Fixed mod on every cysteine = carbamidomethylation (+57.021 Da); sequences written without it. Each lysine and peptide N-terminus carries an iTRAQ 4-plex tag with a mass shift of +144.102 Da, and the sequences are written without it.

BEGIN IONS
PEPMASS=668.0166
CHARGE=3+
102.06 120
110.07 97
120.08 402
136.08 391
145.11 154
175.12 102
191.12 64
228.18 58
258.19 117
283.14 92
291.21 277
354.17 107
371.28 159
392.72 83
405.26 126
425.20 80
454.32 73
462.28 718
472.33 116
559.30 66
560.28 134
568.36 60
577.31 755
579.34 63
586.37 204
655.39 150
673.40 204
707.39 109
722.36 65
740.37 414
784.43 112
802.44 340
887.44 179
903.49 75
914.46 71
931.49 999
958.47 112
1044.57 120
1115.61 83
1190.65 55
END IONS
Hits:
#1 LITNSEEIAFYN(+0.98)GNK - very strong, 99%
Mods: deamidation on N12; Molecular formula: C84[13C]6H140N20[15N]2O29; Error: -0.9 ppm; Share of listed intensity explained: 87%; From protein: ATP-binding cassette sub-family D member 3 (Abcd3, P55096); Location: 272-286; Order not fixed by the main ion series: none
Annotated peaks: 291.21: y1; 405.26: y2; 462.28: y3; 577.31: y4; 740.37: y5; 887.44: y6; 958.47: y7; 258.19: b1; 371.28: b2; 472.33: b3; 586.37: b4; 673.40: b5; 802.44: b6; 931.49: b7; 1044.57: b8; 1115.61: b9; 559.30: y4-H2O; 560.28: y4-NH3; 454.32: b3-H2O; 568.36: b4-H2O; 655.39: b5-H2O; 784.43: b6-H2O; 914.46: b7-NH3; 903.49: a7; 102.06: imm E; 120.08: imm F; 136.08: imm Y; 145.11: cleaved tag

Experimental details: The sample material stems from Mus musculus. Sample details: material: sperm; itraq mix: Cmtm4 knockout and wild type. Protease for the digest: trypsin. The mass spectrometer used for acquisition was Q Exactive.